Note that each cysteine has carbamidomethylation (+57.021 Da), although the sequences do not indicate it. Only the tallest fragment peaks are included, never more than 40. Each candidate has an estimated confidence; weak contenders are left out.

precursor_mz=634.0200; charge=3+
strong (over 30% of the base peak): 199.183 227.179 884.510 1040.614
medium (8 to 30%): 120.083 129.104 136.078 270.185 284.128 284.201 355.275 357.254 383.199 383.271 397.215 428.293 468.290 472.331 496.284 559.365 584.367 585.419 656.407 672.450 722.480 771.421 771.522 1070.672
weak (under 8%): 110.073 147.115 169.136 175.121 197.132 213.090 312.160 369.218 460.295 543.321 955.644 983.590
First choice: KDSVFYFYQHLIALR 90%
Modifications: none
Calculated mass: 1899.0043 Da
Mass error: +17.8 ppm
Matched intensity: 9%
Backbone bonds with an ion: 4 of 14
Species: Brochothrix thermosphacta
Order not shown by the fragments: K1-Q9, I12-L14
Identified fragments: H immonium 110.07, F immonium 120.08, Y immonium 136.08, y1 175.12, y4 472.33, y5 585.42, y6 722.48

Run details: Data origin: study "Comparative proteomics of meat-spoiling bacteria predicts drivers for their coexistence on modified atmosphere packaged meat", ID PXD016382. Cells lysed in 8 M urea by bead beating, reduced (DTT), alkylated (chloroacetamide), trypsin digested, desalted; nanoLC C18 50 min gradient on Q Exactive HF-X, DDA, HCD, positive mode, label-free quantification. Sample conditions: material: bacterial cells; medium: meat simulation medium; time: exponential growth phase. Protease: trypsin. MS instrument: Q Exactive HF-X | fragmentation: HCD.